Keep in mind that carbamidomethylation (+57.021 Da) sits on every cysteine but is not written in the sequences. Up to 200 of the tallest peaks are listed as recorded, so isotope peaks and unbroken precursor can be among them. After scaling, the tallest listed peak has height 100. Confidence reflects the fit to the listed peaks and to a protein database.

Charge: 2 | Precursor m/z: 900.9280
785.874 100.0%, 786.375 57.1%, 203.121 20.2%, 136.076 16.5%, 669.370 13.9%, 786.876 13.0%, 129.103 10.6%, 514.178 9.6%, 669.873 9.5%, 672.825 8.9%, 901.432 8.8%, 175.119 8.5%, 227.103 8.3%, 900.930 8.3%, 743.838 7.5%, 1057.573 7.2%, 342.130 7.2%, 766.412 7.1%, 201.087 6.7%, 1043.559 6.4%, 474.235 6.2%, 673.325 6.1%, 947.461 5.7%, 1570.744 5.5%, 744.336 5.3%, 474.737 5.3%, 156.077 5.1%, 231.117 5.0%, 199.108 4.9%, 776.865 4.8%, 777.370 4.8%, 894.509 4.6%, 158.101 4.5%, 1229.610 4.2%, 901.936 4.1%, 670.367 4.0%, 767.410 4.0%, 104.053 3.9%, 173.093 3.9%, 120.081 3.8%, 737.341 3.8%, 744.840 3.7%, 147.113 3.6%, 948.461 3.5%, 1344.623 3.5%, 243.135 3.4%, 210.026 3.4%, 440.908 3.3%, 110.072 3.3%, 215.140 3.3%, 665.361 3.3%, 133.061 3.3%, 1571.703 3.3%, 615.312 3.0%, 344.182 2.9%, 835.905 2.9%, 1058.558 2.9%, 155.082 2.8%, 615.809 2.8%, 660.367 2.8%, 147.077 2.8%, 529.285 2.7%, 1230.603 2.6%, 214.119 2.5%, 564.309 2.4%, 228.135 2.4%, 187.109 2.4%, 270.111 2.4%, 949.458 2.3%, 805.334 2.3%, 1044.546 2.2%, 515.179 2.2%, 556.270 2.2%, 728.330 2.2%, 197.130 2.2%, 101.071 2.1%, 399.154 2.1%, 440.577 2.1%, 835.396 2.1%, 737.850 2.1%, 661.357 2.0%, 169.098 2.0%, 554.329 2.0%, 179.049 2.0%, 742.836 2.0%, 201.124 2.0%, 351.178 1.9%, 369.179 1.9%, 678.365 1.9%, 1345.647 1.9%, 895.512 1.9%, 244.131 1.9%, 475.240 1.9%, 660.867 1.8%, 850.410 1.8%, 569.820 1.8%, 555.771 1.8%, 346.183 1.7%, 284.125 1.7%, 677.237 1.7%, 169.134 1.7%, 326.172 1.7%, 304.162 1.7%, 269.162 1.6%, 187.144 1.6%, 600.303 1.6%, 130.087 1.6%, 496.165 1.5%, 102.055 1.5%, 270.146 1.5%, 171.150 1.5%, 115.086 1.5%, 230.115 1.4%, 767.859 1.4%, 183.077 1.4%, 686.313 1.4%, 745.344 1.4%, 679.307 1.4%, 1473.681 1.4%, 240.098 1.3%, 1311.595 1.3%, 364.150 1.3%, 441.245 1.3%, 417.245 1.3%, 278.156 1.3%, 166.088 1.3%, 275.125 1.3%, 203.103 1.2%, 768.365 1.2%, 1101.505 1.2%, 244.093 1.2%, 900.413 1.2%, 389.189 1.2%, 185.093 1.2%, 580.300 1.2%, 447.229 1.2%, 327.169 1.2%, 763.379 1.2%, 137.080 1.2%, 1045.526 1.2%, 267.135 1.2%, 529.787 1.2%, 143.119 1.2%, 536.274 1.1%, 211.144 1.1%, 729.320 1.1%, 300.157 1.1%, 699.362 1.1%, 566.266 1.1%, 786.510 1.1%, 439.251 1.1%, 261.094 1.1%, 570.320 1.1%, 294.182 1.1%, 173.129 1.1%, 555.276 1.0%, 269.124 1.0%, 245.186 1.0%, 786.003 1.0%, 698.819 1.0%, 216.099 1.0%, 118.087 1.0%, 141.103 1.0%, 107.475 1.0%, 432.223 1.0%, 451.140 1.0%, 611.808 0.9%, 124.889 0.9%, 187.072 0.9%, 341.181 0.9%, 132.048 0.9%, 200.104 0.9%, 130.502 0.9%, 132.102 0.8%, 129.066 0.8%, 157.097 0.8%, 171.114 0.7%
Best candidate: MVPEDGDYKTTFIER
Est. probability: 99%
Chemical formula: C79H121N19O27S
Monoisotopic mass: 1799.8400 Da
Precursor error: +0.8 ppm
Explained intensity: 59%
Backbone bonds with an ion: 13 of 14
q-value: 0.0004
Residues whose order the peaks leave open: G6-D7
What each peak is: 102.055: Imm-E, 104.053: Imm-M, 120.081: Imm-F, 136.076: Imm-Y, 137.080: Imm-Y isotope, 169.134: internal VP-CO, 175.119: y1+, 185.093: internal TT-H2O, 197.130: internal VP, 199.108: internal PE-CO, 203.103: internal TT, 203.121: a2+, 215.140: internal IE-CO, 227.103: internal PE, 231.117: b2+, 243.135: internal IE, 304.162: y2+, 326.172: internal VPE, 342.130: internal PED, 399.154: internal PEDG, 417.245: y3+, 439.251: y7-NH3++, 514.178: internal PEDGD, 515.179: internal PEDGD isotope, 529.285: y8++, 529.787: y8++ isotope, 564.309: y4+, 615.312: y10++, 615.809: y10++ isotope, 665.361: y5+, 672.825: y11++, 673.325: y11++ isotope, 677.237: internal PEDGDY, 728.330: y12-H2O++, 737.341: y12++, 766.412: y6+, 767.410: y6+ isotope, 776.865: y13-H2O++, 777.370: y13-H2O++ isotope, 785.874: y13++, 786.375: y13++ isotope, 786.876: y13++ 2nd isotope, 835.396: y14++, 835.905: y14++ isotope, 894.509: y7+, 895.512: y7+ isotope, 900.930: precursor++, 901.432: precursor++ isotope, 901.936: precursor++ 2nd isotope, 1057.573: y8+, 1229.610: y10+, 1230.603: y10+ isotope, 1344.623: y11+, 1473.681: y12+, 1570.744: y13+

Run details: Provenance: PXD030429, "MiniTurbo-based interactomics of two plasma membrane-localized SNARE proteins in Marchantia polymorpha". Sample organism: Marchantia polymorpha. Streptavidin or Myc-Trap pulldown, on-bead trypsin digestion, stage-tip desalting; nanoLC C18 (EASY-nLC) coupled to Q Exactive (Plus), DDA Top10/Top15 HCD. Protein digestion was performed with trypsin. The instrument in this experiment was Q Exactive; ions were fragmented by HCD.